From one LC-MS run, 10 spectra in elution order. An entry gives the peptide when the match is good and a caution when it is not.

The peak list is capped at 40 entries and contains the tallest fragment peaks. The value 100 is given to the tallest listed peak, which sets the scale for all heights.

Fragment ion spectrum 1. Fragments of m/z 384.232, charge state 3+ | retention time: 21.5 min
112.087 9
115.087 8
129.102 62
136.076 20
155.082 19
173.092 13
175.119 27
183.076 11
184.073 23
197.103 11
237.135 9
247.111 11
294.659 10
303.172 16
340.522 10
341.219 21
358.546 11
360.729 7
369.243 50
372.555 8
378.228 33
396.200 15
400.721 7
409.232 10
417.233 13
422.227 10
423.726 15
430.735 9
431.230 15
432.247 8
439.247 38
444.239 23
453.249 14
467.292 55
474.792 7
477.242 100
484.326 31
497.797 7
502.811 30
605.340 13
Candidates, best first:
1) EAGRPRPVLR	85%
Monoisotopic mass: 1149.6731 Da | Bonds covered: 5 of 9 | Source protein: von Hippel-Lindau disease tumor suppressor (VHL, P40337) | Position in protein: 55-64 | Species: Homo sapiens
Annotation: 112.09 imm(R-17); 173.09 a2; 175.12 y1; 183.08 b2-18; 341.22 y9^3; 360.73 y6-17^2; 369.24 y6^2; 378.23 precursor-18^3; 396.20 b4-18; 423.73 b8-17^2; 432.25 b8^2; 467.29 y4-17; 484.33 y4; 502.81 y9-17^2

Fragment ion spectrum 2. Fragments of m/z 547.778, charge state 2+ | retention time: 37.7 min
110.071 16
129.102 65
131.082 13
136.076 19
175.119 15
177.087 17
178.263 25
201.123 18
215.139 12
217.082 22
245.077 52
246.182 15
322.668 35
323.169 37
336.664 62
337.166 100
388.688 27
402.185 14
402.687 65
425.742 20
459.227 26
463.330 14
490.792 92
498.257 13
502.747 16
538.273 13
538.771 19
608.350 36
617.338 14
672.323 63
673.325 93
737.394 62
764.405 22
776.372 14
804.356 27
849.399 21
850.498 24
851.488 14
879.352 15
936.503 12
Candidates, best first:
1) DEIEGKRTF	80%
Annotation: 217.08 a2; 245.08 b2; 336.66 b6^2; 425.74 y7^2; 538.77 precursor-18^2; 608.35 y5; 672.32 b6; 737.39 y6

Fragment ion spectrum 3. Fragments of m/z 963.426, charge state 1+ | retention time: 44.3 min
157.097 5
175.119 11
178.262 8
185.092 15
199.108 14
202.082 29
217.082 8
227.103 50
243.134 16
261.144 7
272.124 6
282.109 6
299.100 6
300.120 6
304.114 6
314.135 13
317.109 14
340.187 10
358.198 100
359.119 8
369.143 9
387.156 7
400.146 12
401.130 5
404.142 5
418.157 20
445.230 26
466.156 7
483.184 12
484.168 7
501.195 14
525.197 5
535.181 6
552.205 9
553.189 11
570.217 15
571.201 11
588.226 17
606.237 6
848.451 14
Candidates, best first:
1) NSDTTSPEL	99%
Monoisotopic mass: 962.4193 Da | Bonds covered: 6 of 8 | Source protein: Paired amphipathic helix protein Sin3a (SIN3A, Q96ST3) | Position in protein: 1107-1115 | Species: Homo sapiens
Annotation: 157.10 SP-28 internal; 185.09 SP internal; 199.11 PE-28 internal; 202.08 b2; 217.08 DT internal; 227.10 PE internal; 243.13 y2-18; 261.14 y2; 304.11 SDT internal; 314.14 SPE internal; 317.11 b3; 340.19 y3-18; 358.20 y3; 400.15 b4-18; 401.13 b4-17; 418.16 b4; 445.23 y4; 501.20 b5-18; 588.23 b6-18; 606.24 b6

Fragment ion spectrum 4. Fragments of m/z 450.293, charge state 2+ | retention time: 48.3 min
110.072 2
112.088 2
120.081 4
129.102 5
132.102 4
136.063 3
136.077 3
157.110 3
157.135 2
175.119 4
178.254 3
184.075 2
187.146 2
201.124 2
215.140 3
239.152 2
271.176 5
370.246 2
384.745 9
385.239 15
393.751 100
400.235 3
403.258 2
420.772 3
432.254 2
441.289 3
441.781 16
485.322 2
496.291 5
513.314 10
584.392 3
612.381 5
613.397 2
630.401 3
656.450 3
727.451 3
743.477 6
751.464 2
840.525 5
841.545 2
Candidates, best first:
1) RSGVIVRL	98%
Monoisotopic mass: 898.5712 Da | Bonds covered: 6 of 7 | Source protein: Nuclear pore complex protein Nup205 (NUP205, Q92621) | Position in protein: 1575-1582 | Species: Homo sapiens
Annotation: 112.09 imm(R-17); 132.10 y1; 271.18 y2-17; 370.25 y3-17; 384.75 b7^2; 400.24 b4; 441.29 precursor-18^2; 441.78 precursor-17^2; 485.32 a5; 496.29 b5-17; 513.31 b5; 584.39 a6; 612.38 b6; 656.45 y6; 743.48 y7; 751.46 b7-17

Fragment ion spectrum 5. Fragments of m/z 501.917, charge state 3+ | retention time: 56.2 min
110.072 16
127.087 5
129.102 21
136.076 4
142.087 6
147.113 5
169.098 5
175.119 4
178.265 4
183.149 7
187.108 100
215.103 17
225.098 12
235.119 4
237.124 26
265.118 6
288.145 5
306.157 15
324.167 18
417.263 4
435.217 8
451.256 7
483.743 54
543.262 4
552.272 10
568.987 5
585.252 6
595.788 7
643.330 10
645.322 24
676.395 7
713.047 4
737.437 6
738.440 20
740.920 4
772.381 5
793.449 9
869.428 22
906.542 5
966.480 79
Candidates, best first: unassigned

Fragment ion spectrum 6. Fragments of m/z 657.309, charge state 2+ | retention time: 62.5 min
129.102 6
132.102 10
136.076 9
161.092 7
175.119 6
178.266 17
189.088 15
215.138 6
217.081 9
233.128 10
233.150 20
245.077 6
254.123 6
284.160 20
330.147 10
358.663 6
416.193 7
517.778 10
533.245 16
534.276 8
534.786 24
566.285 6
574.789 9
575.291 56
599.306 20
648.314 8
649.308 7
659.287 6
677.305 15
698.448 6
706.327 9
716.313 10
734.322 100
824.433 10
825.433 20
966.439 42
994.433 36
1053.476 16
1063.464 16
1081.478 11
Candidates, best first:
1) NRFDGSGPYSTL	99%
Monoisotopic mass: 1312.6048 Da | Bonds covered: 7 of 11 | Source protein: Deoxyribonuclease-1-like 1 (DNASE1L1, P49184) | Position in protein: 74-85 | Species: Homo sapiens
Annotation: 132.10 y1; 136.08 imm(Y); 161.09 ST-28 internal; 189.09 ST internal; 215.14 y2-18; 233.15 y2; 254.12 b2-17; 330.15 b6-18^2; 358.66 b7-18^2; 416.19 b8^2; 533.25 b4; 648.31 precursor-18^2; 649.31 a6; 659.29 b6-18; 677.31 b6; 706.33 y7-18; 716.31 b7-18; 734.32 b7; 966.44 a9; 994.43 b9; 1053.48 a10; 1063.46 b10-18; 1081.48 b10

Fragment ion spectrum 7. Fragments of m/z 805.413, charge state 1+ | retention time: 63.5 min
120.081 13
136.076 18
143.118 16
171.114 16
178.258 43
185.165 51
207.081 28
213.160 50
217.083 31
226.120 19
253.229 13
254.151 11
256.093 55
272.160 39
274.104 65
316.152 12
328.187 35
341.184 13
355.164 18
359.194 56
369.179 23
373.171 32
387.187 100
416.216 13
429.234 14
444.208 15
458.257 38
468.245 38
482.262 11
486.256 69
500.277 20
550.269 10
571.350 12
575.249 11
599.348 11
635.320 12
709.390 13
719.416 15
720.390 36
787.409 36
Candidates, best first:
1) IVDTGIGM	45%
2) LVDTGIGM	45%
Annotation under the best match: 185.17 a2; 207.08 y2; 213.16 b2; 254.15 TGI-18 internal; 256.09 DTG-18 internal; 272.16 TGI internal; 274.10 DTG internal; 316.15 VDT internal; 328.19 b3; 373.17 VDTG internal; 387.19 DTGI internal; 429.23 b4; 468.25 b5-18; 486.26 b5; 575.25 y6-18; 787.41 precursor-18

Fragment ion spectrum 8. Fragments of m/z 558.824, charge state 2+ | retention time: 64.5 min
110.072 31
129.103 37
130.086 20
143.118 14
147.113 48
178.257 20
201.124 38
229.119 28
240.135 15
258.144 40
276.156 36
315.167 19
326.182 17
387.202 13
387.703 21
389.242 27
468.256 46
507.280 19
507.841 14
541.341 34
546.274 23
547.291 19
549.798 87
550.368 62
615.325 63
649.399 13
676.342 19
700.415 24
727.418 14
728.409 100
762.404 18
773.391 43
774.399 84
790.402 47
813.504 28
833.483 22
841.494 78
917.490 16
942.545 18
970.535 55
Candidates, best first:
1) RVPDFILEK	95%
Monoisotopic mass: 1115.6339 Da | Bonds covered: 5 of 8 | Source protein: Rho GTPase-activating protein 11A (ARHGAP11A, Q6P4F7) | Position in protein: 240-248 | Species: Homo sapiens
Annotation: 129.10 y1-18; 130.09 y1-17; 147.11 y1; 258.14 y2-18; 276.16 y2; 389.24 y3; 468.26 b4; 615.33 b5; 649.40 y5; 700.42 a6; 728.41 b6; 813.50 a7; 841.49 b7; 942.55 a8; 970.54 b8

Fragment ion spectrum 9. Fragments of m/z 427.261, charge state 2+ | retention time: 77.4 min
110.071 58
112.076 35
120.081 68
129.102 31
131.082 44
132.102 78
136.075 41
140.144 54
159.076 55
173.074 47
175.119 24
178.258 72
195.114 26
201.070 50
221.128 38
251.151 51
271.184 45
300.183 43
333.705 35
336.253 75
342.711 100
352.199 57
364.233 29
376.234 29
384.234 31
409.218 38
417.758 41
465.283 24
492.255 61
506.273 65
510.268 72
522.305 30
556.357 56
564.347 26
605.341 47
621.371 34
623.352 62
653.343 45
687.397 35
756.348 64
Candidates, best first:
1) HITIGTVL	65%
2) HLSATLVL	20%
3) LHGTITVL	10%
Annotation under the best match: 110.07 imm(H); 132.10 y1; 251.15 b2; 352.20 b3; 465.28 b4; 522.31 b5; 605.34 b6-18; 623.35 b6

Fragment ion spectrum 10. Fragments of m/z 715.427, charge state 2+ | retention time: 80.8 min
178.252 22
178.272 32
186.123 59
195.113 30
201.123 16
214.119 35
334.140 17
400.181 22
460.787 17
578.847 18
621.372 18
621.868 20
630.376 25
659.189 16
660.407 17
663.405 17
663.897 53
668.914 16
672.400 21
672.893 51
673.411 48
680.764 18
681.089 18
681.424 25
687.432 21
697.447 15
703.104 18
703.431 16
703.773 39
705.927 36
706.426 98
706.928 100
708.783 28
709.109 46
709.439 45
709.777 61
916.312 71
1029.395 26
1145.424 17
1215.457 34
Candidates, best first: unassigned

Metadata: Source species: Homo sapiens. Experimental condition: clinical group: acute myeloid leukemia; extract: HLA-bound peptides (immunoprecipitation). The analysis was done without digesting the sample with a protease. Precursor fragmentation: HCD.